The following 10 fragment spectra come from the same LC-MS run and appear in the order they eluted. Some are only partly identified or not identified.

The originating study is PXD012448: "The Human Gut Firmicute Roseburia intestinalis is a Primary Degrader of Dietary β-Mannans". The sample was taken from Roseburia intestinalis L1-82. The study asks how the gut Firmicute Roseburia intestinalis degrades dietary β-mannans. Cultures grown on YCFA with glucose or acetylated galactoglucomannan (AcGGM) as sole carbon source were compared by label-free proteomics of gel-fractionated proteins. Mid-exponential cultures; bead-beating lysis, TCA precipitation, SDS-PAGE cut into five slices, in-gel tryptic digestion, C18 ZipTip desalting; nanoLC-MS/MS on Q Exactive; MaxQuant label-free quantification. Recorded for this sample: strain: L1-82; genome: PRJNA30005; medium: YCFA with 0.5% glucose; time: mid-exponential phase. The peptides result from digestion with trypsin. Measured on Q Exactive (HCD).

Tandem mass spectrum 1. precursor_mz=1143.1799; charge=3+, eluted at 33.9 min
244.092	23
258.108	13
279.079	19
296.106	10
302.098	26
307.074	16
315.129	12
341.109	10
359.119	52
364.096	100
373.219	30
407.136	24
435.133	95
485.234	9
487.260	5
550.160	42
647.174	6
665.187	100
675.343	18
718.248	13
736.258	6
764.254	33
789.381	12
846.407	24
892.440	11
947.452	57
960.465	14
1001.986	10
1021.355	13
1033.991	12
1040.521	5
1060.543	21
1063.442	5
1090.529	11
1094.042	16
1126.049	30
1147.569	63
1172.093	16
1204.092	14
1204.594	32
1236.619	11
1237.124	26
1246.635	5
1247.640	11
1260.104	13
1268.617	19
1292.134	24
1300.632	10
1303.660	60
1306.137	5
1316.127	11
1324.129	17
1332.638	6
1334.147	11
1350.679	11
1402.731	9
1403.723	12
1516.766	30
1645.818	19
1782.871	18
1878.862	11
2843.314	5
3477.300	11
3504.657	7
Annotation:
244.092	int EN
258.108	int QE
279.079	a2
302.098	int ADD
307.074	b2
315.129	int QEG
359.119	int GADD
364.096	b3
373.219	y3
407.136	a4
435.133	b4
487.260	y4
550.160	b5
647.174	b6-H2O
665.187	b6
675.343	y6
736.258	a7
764.254	b7
789.381	y7
846.407	y8
947.452	y9
960.465	y18 2+
1001.986	y19-CH4SO 2+
1021.355	b9
1033.991	y19 2+
1060.543	y10
1090.529	y20 2+
1094.042	y21-CH4SO 2+
1126.049	y21 2+
1147.569	y11
1172.093	y23-CH4SO 2+
1204.092	y23 2+
1204.594	y23 2+ M+1
1236.619	y24-CH4SO 2+
1237.124	y24-CH4SO 2+ M+1
1246.635	y12
1260.104	y24-NH3 2+
1268.617	y24 2+
1303.660	y13
1324.129	y25-NH3 2+
1332.638	y25 2+
1402.731	y14
1403.723	y14 M+1
1516.766	y15
1645.818	y16
1782.871	y17
Match: C[Pyro-carbamidomethyl]YGADDVQEGVAIM[Oxidation]HHENVGVSITGNSTNPTR
Posterior probability: 75%
Alternative assignments: another sequence or form (25%)

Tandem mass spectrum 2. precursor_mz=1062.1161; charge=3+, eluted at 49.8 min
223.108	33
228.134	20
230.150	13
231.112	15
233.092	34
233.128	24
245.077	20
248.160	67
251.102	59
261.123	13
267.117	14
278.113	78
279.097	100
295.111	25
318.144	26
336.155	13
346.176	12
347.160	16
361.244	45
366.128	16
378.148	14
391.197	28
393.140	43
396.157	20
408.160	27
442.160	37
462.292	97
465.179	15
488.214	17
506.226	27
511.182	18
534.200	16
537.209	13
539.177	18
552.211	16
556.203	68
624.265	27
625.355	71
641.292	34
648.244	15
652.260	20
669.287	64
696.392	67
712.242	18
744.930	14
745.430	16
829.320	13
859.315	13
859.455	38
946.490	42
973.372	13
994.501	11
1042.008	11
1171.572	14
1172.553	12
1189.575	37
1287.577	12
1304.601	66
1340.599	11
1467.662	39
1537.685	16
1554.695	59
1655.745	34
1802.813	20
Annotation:
228.134	int NI
230.150	y2-H2O
233.128	int PY-CO
245.077	int DE
248.160	y2
251.102	a2
261.123	int PY
267.117	int M[Oxidation]F-CO
278.113	int YN
279.097	b2
295.111	int M[Oxidation]F
318.144	int GPY
336.155	int FTS
361.244	y3
366.128	int SYD
378.148	int M[Oxidation]FT-H2O
391.197	int YNI
393.140	int DYN
396.157	int M[Oxidation]FT
408.160	int PYM[Oxidation]
442.160	b3
462.292	y4
465.179	int GPYM[Oxidation]
506.226	int DYNI
539.177	b4-NH3
556.203	b4
625.355	y5
641.292	a5
652.260	b5-NH3
669.287	b5
696.392	y6
829.320	b6
859.455	y7
946.490	y8
973.372	b8
1171.572	y10-H2O
1172.553	y10-NH3
1189.575	y10
1287.577	y11-NH3
1304.601	y11
1467.662	y12
1554.695	y13
1655.745	y14
1802.813	y15
Match: YDYNIC[Carbamidomethyl]SGPYM[Oxidation]FTSYDENSYAYTLTK selected as M+2
Posterior probability: 99%
Bond coverage: 19 of 25

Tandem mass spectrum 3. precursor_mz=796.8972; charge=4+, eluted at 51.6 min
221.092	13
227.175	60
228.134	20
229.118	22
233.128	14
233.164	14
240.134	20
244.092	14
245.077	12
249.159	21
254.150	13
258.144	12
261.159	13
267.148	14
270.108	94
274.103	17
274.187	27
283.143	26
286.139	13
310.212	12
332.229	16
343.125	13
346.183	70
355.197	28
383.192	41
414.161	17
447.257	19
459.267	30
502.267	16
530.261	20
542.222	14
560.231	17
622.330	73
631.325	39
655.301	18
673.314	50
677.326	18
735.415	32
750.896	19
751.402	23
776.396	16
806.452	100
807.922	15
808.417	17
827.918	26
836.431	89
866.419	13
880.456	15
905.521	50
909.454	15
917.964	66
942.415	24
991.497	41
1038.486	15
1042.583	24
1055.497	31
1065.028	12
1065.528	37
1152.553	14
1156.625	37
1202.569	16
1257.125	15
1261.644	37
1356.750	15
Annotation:
221.092	int YG
228.134	int IN
229.118	int DL
233.164	int LF-CO
254.150	b3-H2O
261.159	int LF
270.108	int PGD
274.103	int ASD
286.139	int GDL
346.183	y4
383.192	int PGDL
447.257	int VAIY
459.267	y5
530.261	int PGDLF
622.330	y6
655.301	b7-H2O
673.314	b7
677.326	int PGDLFF
735.415	y7
750.896	y15 2+
751.402	y15 2+ M+1
806.452	y8
807.922	y16 2+
808.417	y16 2+ M+1
827.918	y17-NH3 2+
836.431	y17 2+
905.521	y9
909.454	y18-NH3 2+
917.964	y18 2+
942.415	b10
991.497	y19 2+
1042.583	y10
1055.497	b11
1065.028	y20 2+
1065.528	y20 2+ M+1
1156.625	y11
1202.569	b12
1356.750	y13
Match: ISASDAQPGDLFFYGNGSSINHVAIYIGGGR selected as M+1
Posterior probability: 99%
Bond coverage: 17 of 30

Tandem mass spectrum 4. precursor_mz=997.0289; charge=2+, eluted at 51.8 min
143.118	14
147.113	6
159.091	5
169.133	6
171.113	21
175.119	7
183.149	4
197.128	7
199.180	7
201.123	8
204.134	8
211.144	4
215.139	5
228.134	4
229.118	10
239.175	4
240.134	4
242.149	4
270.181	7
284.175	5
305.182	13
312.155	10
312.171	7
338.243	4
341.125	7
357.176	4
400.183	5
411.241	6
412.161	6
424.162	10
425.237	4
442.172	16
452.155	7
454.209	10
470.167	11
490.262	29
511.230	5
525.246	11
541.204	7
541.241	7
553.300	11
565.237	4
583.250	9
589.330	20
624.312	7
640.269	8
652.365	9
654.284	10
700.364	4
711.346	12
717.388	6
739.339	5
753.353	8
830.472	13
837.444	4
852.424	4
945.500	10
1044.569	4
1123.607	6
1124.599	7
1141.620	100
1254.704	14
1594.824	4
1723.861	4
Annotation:
143.118	a2
147.113	y1
159.091	imm W
169.133	int PV-CO
171.113	b2
183.149	int LP-CO
197.128	int PV
201.123	int VE-CO
204.134	y2
211.144	int LP
228.134	int QV
229.118	int VE
242.149	int LQ
270.181	b3
305.182	y3
312.155	int PVD
341.125	int N[Ammonia-loss]GW
357.176	int DLQ
425.237	int LPVD
454.209	int N[Ammonia-loss]GWL
470.167	int EN[Ammonia-loss]GW
490.262	y5
553.300	int PVDLQ
589.330	y6
652.365	int PVDLQV
700.364	y7-NH3
711.346	a7
717.388	y7
739.339	b7
830.472	y8
852.424	b8
945.500	y9
1044.569	y10
1123.607	y11-H2O
1124.599	y11-NH3
1141.620	y11
1254.704	y12
1594.824	y15
1723.861	y16
Match: AVVEN[Ammonia-loss]GWLPVDLQVGQTGK
Posterior probability: 70%
Alternative assignments: another sequence or form (30%)

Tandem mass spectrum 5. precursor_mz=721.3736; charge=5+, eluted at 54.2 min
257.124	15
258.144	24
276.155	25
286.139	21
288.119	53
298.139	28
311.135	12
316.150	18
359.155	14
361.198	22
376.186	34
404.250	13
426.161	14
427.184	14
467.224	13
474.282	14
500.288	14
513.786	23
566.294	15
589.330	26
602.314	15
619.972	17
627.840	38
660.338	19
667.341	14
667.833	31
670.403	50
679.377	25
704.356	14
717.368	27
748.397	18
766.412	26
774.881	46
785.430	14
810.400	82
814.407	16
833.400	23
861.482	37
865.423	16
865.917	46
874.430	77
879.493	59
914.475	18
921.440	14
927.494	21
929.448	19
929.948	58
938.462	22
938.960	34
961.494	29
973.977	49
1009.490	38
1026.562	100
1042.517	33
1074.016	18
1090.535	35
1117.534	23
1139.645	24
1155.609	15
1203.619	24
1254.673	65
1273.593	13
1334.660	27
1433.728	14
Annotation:
257.124	int QQ
258.144	y2-H2O
276.155	y2
286.139	int ADV
288.119	int SEA
298.139	int DLS-H2O
316.150	int DLS
359.155	int SEAA
376.186	int FID
404.250	y3
467.224	int LSEH
513.786	b9 2+
566.294	b5
589.330	y5
602.314	y10 2+
627.840	b11 2+
667.833	y11 2+
679.377	b6
704.356	y6
717.368	y12 2+
748.397	b7-H2O
766.412	b7
774.881	y13 2+
810.400	y14 2+
833.400	y7
861.482	b8-H2O
865.423	y15-H2O 2+
865.917	y15-NH3 2+
874.430	y15 2+
879.493	b8
927.494	b17 2+
929.448	y16-H2O 2+
929.948	y16-NH3 2+
938.462	y16 2+
938.960	y16 2+ M+1
961.494	y8
973.977	y17 2+
1009.490	y18 2+
1026.562	b9
1074.016	y19 2+
1090.535	y9
1117.534	y20 2+
1139.645	b10
1203.619	y10
1254.673	b11
1334.660	y11
1433.728	y12
Match: VLSEHLSLFIDLSEAAQQADVMIEKEDNAKEK selected as M+2
Posterior probability: 99%
Bond coverage: 25 of 31

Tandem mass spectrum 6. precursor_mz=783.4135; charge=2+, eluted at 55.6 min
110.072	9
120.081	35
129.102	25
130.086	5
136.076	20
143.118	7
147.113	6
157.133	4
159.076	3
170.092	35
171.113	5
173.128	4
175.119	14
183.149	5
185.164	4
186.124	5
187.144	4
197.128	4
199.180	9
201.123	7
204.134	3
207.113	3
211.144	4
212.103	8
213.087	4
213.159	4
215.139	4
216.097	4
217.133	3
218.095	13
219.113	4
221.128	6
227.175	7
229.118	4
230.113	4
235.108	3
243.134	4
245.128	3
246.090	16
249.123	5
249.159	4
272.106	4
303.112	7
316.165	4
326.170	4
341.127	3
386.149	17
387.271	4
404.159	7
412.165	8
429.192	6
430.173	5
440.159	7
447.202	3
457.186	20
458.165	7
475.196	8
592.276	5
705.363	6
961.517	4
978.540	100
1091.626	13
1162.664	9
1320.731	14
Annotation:
120.081	imm F
159.076	int GT
175.119	y1
183.149	int IP-CO
185.164	int IV-CO
211.144	int IP
212.103	int GTA-H2O
213.159	int IV
215.139	int EI-CO
217.133	int PF-CO
218.095	a2
219.113	int FA
230.113	int GTA
243.134	int EI
245.128	int PF
246.090	b2
303.112	b3
316.165	int PFA
386.149	b4-H2O
387.271	y3
404.159	b4
447.202	a5
457.186	b5-H2O
475.196	b5
592.276	int PFAFE
705.363	int PFAFEI
961.517	y8-NH3
978.540	y8
1091.626	y9
1162.664	y10
1320.731	y12
Match: [Carbamidomethyl]-GMGTAIPFAFEIVR
Posterior probability: 60%
Alternative assignments: GM[Carbamidomethyl]GTAIPFAFEIVR (10%); another sequence or form (30%)

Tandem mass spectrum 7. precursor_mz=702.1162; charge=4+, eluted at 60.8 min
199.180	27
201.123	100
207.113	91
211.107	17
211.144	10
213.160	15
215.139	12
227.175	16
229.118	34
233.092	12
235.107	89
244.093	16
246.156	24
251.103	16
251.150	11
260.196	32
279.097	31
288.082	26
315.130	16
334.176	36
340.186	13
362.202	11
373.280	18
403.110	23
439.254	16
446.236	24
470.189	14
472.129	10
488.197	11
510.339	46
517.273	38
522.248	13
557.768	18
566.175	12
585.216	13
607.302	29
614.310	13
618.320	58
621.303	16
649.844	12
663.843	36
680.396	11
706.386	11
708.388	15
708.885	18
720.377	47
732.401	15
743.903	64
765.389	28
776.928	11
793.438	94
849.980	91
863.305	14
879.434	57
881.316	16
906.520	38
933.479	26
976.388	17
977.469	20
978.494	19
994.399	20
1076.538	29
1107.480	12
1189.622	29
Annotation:
201.123	a2
211.107	b2-H2O
229.118	b2
260.196	y2
288.082	int DN[Deamidated]G
373.280	y3
403.110	int DN[Deamidated]GD
510.339	y4
708.388	y12 2+
708.885	y12 2+ M+1
743.903	y13 2+
793.438	y14 2+
849.980	y15 2+
863.305	b8-H2O
881.316	b8
906.520	y16 2+
976.388	b9-H2O
994.399	b9
1107.480	b10
Match: EVYDN[Deamidated]GDSLIIVATDRISAFDHILK
Posterior probability: 80%
Alternative assignments: another sequence or form (20%)

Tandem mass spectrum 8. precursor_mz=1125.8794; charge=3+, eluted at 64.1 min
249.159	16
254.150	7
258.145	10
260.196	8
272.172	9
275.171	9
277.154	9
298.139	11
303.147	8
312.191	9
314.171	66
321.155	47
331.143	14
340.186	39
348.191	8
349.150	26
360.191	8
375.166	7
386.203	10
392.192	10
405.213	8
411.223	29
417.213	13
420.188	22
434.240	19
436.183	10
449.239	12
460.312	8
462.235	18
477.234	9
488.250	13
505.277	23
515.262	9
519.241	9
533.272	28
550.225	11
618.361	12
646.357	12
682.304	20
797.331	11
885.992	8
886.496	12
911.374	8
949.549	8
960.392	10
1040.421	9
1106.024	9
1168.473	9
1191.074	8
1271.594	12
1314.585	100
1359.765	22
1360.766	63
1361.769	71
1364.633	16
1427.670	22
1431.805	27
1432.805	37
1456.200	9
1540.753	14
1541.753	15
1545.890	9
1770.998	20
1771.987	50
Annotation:
258.145	y2-NH3
275.171	y2
321.155	a4
331.143	b4-H2O
340.186	int LPE
348.191	int YIA
349.150	b4
386.203	y3-H2O
405.213	int AGYI
434.240	a5
462.235	b5
505.277	a6
515.262	b6-H2O
519.241	y4
533.272	b6
618.361	a7
646.357	b7
682.304	y5
797.331	y6
960.392	y7
1106.024	y19 2+
1191.074	y21 2+
1314.585	y10
1427.670	y11
1456.200	y25 2+
1540.753	y12
1541.753	y12 M+1
Match: GAGYIALWC[Carbamidomethyl]GIANGAEDILLPEKYDYDEQK selected as M+3
Posterior probability: 75%
Alternative assignments: GAGYIALWC[Carbamidomethyl]GIAN[Deamidated]GAEDILLPEKYDYDEQK selected as M+2 (10%)

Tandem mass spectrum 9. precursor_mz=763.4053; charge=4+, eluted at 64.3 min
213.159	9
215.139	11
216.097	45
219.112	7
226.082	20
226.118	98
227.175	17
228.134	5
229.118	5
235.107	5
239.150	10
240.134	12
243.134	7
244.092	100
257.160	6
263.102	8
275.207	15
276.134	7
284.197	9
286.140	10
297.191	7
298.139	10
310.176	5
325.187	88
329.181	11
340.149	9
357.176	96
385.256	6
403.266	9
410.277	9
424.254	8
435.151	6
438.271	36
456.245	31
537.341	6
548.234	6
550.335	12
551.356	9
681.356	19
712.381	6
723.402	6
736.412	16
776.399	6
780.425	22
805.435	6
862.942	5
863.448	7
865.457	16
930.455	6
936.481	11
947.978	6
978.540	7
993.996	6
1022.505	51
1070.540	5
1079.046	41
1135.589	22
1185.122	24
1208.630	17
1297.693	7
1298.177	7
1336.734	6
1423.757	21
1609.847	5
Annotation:
213.159	int IV
215.139	int TL
216.097	a2
226.082	b2-H2O
226.118	int PQ
227.175	int II
228.134	int QV
235.107	int DF-CO
243.134	int EI
244.092	b2
257.160	int QK
263.102	int DF
275.207	y2
276.134	int FQ
284.197	int IIG
286.140	int IGD
325.187	int VPQ
329.181	a3
340.149	b3-NH3
357.176	b3
385.256	y3-H2O
403.266	y3
424.254	int VPQV
435.151	int GDFD
438.271	int IVPQ
456.245	b4
550.335	y4
551.356	int PQVII
681.356	b6
712.381	y11 2+
736.412	y5
780.425	b7
805.435	y13 2+
862.942	y14 2+
863.448	y14 2+ M+1
865.457	y6
936.481	y15 2+
978.540	y7
993.996	y16 2+
1022.505	y17 2+
1070.540	y18-NH3 2+
1079.046	y18 2+
1135.589	y19 2+
1185.122	y20 2+
1208.630	y9
1336.734	y10
1423.757	y11
1609.847	y13
Match: NEIVPQVIIGDFDSVSKETLEWFQKK selected as M+1
Posterior probability: 99%
Bond coverage: 20 of 25

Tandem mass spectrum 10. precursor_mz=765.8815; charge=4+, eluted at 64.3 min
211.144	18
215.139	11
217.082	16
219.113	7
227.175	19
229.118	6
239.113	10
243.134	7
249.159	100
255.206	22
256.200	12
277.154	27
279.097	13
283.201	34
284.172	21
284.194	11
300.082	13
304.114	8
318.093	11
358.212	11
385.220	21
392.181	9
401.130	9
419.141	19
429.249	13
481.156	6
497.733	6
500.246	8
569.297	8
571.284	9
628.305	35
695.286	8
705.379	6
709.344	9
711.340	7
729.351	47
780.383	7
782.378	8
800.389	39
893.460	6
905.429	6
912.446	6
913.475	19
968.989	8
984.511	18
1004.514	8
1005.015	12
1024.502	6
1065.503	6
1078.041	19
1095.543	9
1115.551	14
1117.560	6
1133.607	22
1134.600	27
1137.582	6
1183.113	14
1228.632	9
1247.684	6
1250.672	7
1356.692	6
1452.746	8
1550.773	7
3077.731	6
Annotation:
211.144	int PI
217.082	int DT
219.113	int FA
239.113	int TH
249.159	a2
277.154	b2
279.097	int YD
284.172	y2
300.082	int DSD-H2O
304.114	int SDT
318.093	int DSD
358.212	int PIF
385.220	y3
392.181	b3
419.141	int DSDT
429.249	int PIFA
481.156	int YDSD
500.246	y4
571.284	y5
628.305	y6
695.286	b6
711.340	y7-H2O
729.351	y7
782.378	y8-H2O
800.389	y8
905.429	b8
912.446	y17 2+
913.475	y9
968.989	y18 2+
984.511	y10
1004.514	y19 2+
1005.015	y19 2+ M+1
1065.503	b19-NH3 2+
1078.041	y20 2+
1115.551	y11
1183.113	y22 2+
1228.632	y12
1356.692	y13
1550.773	y15
Match: LYDSDTPIFAIC[Carbamidomethyl]LGHQLMALATGADTHK selected as M+1
Posterior probability: 99%
Bond coverage: 20 of 27